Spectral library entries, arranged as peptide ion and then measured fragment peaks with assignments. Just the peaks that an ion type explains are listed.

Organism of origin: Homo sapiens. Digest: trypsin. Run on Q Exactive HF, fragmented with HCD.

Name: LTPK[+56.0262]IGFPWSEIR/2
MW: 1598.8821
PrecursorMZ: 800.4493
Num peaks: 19
120.081 9 F immonium
175.120 20 y1
187.144 14 a2
215.139 12 b2
254.186 20 int PK[+56.0262]-CO
282.181 81 int PK[+56.0262]
288.203 18 y2
383.229 6 int TPK[+56.0262]
395.266 30 int PK[+56.0262]I
452.289 4 int PK[+56.0262]IG
496.313 6 b4
599.354 10 int PK[+56.0262]IGF
693.383 72 y11(2+)
787.413 59 y6
934.481 11 y7
991.501 100 y8
1104.586 70 y9
1288.709 13 y10
1385.762 25 y11
Match probability: 90%

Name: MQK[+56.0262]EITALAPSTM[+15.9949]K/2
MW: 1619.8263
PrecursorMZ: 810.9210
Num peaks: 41
243.079 10 b2-NH3
260.107 28 b2
286.176 11 int ITA
294.148 9 y2
296.161 15 int K[+56.0262]E-H2O
313.188 7 int QK[+56.0262]
314.171 29 int K[+56.0262]E
331.198 4 y3-CH4SO
395.197 7 y3
424.219 4 int QK[+56.0262]E-H2O
427.257 13 int K[+56.0262]EI
433.179 4 int PSTM[+15.9949]
442.230 8 int QK[+56.0262]E
444.228 50 b3
482.231 4 y4
515.283 49 y5-CH4SO
528.308 4 int K[+56.0262]EIT
545.274 4 a4
561.271 9 y5-H2O
573.271 27 b4
579.282 100 y5
586.321 21 y6-CH4SO
632.313 5 y6-H2O
650.318 36 y6
686.356 6 b5
699.405 11 y7-CH4SO
736.398 3 y13-H2O(2+)
763.403 19 y7
770.441 17 y8-CH4SO
787.397 4 b6
834.439 19 y8
858.442 3 b7
871.492 35 y9-CH4SO
935.488 40 y9
984.572 20 y10-CH4SO
1048.572 24 y10
1113.616 18 y11-CH4SO
1159.598 4 y11-H2O
1177.616 21 y11
1297.744 14 y12-CH4SO
1361.743 13 y12
Match probability: 90%

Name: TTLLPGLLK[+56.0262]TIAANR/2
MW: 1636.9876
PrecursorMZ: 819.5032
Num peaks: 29
155.082 4 int PG
175.121 6 y1
183.150 2 int LP-CO
185.092 13 b2-H2O
203.103 9 b2
211.144 2 int LP
256.165 3 int IAA
268.166 5 int LPG
298.177 46 b3-H2O
316.187 20 b3
328.222 1 int TLL
360.200 4 y3
381.249 4 int LLPG
401.276 4 a4
429.272 4 b4
431.238 6 y4
544.325 2 y5
565.369 4 int PGLLK[+56.0262]
596.370 2 y11-H2O(2+)
605.371 29 y11(2+)
645.369 11 y6
661.911 4 y12(2+)
829.490 12 y7
942.577 10 y8
1112.679 8 y10
1192.711 2 y11-NH3
1209.733 100 y11
1322.811 4 y12
1323.822 4 y12 M+1
Match probability: 90%